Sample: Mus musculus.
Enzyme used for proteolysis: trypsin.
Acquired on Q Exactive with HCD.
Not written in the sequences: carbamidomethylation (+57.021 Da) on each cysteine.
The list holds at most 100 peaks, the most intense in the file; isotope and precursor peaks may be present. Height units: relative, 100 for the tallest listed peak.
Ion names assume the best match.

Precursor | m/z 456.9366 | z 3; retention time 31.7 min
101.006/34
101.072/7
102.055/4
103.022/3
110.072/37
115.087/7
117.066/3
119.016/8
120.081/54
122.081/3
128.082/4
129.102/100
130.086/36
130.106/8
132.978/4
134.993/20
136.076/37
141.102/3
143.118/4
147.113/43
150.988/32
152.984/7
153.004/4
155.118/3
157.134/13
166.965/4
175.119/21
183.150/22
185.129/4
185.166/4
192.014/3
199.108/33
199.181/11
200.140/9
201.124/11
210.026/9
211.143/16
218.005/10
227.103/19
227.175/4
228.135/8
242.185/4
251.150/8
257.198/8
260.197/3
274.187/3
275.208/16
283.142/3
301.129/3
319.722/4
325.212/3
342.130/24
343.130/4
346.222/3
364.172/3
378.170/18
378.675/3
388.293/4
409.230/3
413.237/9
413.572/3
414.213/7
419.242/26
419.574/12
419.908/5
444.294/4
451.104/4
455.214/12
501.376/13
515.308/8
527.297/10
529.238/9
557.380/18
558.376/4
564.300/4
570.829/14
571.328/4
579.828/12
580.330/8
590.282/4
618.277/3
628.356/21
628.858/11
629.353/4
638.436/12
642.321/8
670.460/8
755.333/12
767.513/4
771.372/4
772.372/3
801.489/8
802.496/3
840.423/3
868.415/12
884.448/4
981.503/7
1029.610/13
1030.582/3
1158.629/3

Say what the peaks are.
y1	147.113
y2	275.208
y3	388.293
y4	501.376
y5	638.436
y5 2+	319.722
y8	1029.610
y8 2+	515.308
y9 2+	579.828
y10 2+	628.356
y10 3+	419.242
b2	211.143
b4	455.214
b7	868.415
b8	981.503
y1-H2O	129.102
y1-NH3	130.086
y2-H2O	257.198
y9-H2O 2+	570.829
a2	183.150
a7	840.423
internal PED	342.130
internal LYH	414.213
internal LYHL	527.297
internal DLYH	529.238
internal PEDLY	618.277
internal PEDLYH	755.333
imm(E)	102.055
imm(H)	110.072
imm(Y)	136.076
y1-H2O M+1	130.106
internal PED M+1	343.130
y10 3+ M+1	419.574
y10 3+ M+2	419.908
y9-H2O 2+ M+1	571.328
y9 2+ M+1	580.330
y10 2+ M+1	628.858

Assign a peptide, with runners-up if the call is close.
LPEDLYHLIKK (99%)